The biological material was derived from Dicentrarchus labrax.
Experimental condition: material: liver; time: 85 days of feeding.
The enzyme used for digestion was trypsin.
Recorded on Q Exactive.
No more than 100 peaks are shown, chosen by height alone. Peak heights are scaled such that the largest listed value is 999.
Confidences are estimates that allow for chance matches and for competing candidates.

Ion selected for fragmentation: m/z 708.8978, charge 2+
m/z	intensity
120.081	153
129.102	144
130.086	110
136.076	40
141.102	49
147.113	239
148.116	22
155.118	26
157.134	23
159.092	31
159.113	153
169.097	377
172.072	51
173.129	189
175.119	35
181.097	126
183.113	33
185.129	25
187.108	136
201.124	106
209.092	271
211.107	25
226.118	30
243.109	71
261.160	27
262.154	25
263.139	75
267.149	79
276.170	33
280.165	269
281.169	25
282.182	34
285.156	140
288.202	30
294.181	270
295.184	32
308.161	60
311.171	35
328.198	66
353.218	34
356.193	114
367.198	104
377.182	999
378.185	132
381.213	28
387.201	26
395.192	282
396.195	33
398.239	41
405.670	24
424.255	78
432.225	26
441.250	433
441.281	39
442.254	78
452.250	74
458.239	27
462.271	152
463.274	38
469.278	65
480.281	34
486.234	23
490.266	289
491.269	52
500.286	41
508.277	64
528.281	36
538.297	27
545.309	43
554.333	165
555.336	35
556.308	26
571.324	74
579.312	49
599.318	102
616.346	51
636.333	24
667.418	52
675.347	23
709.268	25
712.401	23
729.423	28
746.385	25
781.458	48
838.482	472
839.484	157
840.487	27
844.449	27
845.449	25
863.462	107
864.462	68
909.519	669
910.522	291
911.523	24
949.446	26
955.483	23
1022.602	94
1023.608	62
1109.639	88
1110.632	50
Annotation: 120.081 -> immonium F; 129.102 -> y1-18; 130.086 -> y1-17; 147.113 -> y1; 148.116 -> y1 13C; 157.134 -> int(LA-28); 159.113 -> int(VS-28); 169.097 -> int(VS-18); 172.072 -> int(GN); 173.129 -> int(SL-28); 181.097 -> a2; 183.113 -> int(SL-18); 185.129 -> int(LA); 187.108 -> int(VS); 201.124 -> int(SL); 209.092 -> b2; 243.109 -> int(AGN); 261.160 -> int(LF); 276.170 -> y2-18; 280.165 -> a3; 281.169 -> a3 13C; 285.156 -> int(GNL); 294.181 -> y2; 295.184 -> y2 13C; 308.161 -> b3; 356.193 -> int(LAGN); 367.198 -> a4; 377.182 -> b4-18; 378.185 -> b4-18 13C; 395.192 -> b4; 396.195 -> b4 13C; 398.239 -> int(GNLL); 441.250 -> y3; 442.254 -> y3 13C; 480.281 -> a5; 490.266 -> b5-18; 491.269 -> b5-18 13C; 508.277 -> b5; 554.333 -> y4; 555.336 -> y4 13C; 579.312 -> b6; 636.333 -> b7; 667.418 -> y5; 781.458 -> y6; 838.482 -> y7; 839.484 -> y7 13C; 840.487 -> y7 13C2; 863.462 -> b9; 864.462 -> b9 13C; 909.519 -> y8; 910.522 -> y8 13C; 911.523 -> y8 13C2; 1022.602 -> y9; 1023.608 -> y9 13C; 1109.639 -> y10
Peptide call: [Gln->pyro-Glu]-QPVSLAGNLLFFK - 0.99
Mods: cyclisation to pyroglutamate on the N-terminus | Chemical formula: C69H105N15O17 | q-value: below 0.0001 | Precursor neutral mass: 1415.781 Da